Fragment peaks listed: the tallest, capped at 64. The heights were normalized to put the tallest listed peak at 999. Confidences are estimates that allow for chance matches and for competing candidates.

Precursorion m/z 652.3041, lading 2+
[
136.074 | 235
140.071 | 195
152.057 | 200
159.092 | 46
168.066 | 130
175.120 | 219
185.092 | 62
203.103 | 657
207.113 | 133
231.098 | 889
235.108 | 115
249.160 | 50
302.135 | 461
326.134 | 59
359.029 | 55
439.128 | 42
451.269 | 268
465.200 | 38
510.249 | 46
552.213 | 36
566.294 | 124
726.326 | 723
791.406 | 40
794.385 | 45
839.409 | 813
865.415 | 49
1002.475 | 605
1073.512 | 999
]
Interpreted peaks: {"immonium Y": 136.074, "y(1)": 175.120, "a(2)": 203.103, "internal AY-CO": 207.113, "b(2)": 231.098, "internal AY": 235.108, "b(3)": 302.135, "internal C(+57.02)DY": 439.128, "y(3)": 451.269, "b(4)": 465.200, "internal YIC(+57.02)D": 552.213, "y(4)": 566.294, "y(5)": 726.326, "y(6)": 839.409, "y(7)": 1002.475, "y(8)": 1073.512}
Sequence: TEAYIC(+57.02)DYIR
Estimated probability: 99%
Runners-up: n/a
Calculated mass: 1302.5914 Da; Bonds covered: 7 of 9; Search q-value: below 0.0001; Protein's organism: Brucella abortus; Precursor neutral mass: 1302.594 Da; Residues the ladder does not order: T1-E2, Y8-I9

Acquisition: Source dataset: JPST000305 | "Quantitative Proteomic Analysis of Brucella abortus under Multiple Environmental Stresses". Derived from Brucella abortus. The sample: strain: 104-M; material: cells. Peptides were produced with trypsin as the protease. The experiment used Q Exactive as its mass spectrometer.